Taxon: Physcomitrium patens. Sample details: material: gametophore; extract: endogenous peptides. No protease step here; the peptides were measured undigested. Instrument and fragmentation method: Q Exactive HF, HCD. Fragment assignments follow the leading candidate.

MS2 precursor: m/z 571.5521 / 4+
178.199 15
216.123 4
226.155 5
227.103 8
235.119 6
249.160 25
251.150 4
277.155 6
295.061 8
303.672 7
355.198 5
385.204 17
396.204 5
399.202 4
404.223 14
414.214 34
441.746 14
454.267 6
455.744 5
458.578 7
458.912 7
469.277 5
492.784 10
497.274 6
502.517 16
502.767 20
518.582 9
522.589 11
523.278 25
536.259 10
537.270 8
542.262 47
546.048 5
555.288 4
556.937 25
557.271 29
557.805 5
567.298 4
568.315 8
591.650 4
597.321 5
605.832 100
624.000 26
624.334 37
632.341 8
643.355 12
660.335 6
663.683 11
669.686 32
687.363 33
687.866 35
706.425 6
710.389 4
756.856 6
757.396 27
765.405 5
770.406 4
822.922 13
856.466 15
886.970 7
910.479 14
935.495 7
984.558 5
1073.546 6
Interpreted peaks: y7 (643.355) | y8 (757.396) | y9 (856.466) | y10 (984.558) | y10++ (492.784) | y12++ (605.832) | y12+++ (404.223) | y13++ (687.363) | y13+++ (458.578) | y15++ (765.405) | y16++ (822.922) | y17++ (886.970) | y17+++ (591.650) | y18++ (935.495) | y18+++ (624.000) | y19+++ (669.686) | y19++++ (502.517) | b2 (277.155) | b3 (414.214) | b8 (910.479) | b8++ (455.744) | b9 (1073.546) | b9++ (537.270) | y6-NH3 (555.288) | y12-NH3++ (597.321) | b3-H2O (396.204) | a2 (249.160) | precursor-NH3++++ (567.298) | int(PK) (226.155) | int(PE) (227.103) | int(HP) (235.119) | int(LH) (251.150) | int(PEK) (355.198) | int(PEKV) (454.267) | int(PKDGV) (497.274) | int(PKDGVY) (660.335) | y13+++ M+1 (458.912) | y19++++ M+1 (502.767) | y18+++ M+1 (624.334) | y13++ M+1 (687.866)
Possible sequences:
  YLHPKDGVYPEKVNAGRSPVG (prob. 0.99)
Calculated mass: 2282.1808 Da; Precursor error: -0.6 ppm; Matched intensity: 68%; Bond coverage: 11 of 20; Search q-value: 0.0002; Neutral mass: 2282.179 Da; Order taken from the database: Y1-L2, G7-V8, P10-E11, A15-G21